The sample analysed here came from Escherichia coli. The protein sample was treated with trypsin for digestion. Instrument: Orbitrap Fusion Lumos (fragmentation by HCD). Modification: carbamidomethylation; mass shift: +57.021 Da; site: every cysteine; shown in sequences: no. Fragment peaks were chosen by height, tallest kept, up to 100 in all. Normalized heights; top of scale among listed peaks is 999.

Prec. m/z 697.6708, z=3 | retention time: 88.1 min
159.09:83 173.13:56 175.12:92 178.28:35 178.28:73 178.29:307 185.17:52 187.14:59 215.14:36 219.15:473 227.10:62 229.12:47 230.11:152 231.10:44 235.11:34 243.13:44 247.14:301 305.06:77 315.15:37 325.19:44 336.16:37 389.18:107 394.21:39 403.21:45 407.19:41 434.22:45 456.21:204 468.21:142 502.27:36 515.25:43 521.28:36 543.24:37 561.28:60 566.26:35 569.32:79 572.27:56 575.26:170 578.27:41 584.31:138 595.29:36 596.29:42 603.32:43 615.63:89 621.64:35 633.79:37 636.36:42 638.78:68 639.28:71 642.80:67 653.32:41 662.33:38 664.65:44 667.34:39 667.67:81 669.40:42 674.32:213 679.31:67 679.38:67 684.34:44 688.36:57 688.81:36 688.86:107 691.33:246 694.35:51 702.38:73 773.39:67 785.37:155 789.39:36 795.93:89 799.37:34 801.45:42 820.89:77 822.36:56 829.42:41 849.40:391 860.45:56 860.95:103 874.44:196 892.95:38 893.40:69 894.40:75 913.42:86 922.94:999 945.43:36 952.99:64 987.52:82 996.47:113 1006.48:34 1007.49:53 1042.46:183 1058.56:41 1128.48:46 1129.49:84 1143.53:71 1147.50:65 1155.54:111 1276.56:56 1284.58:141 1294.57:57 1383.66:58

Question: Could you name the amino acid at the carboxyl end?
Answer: Arginine [R].

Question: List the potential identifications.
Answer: {"VFFGAWVEIENDDGVTHR": 0.99}

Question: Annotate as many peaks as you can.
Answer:
- y16++, 922.94
- a2+, 219.15
- y15++, 849.40
- b2+, 247.14
- y9+, 1042.46
- y13++, 785.37
- y11+, 1284.58
- y17++, 996.47
- y10+, 1155.54
- y1+, 175.12
- y16+++, 615.63
- y8+, 913.42
- immonium W, 159.09
- y5+, 569.32
- y14++, 820.89
- y11++, 642.80
- y12+, 1383.66
- y17+++, 664.65
- y6+, 684.34
- y10++, 578.27
- b3+, 394.21
- y11-H2O++, 633.79
- int. GAW, 315.15
- y7+, 799.37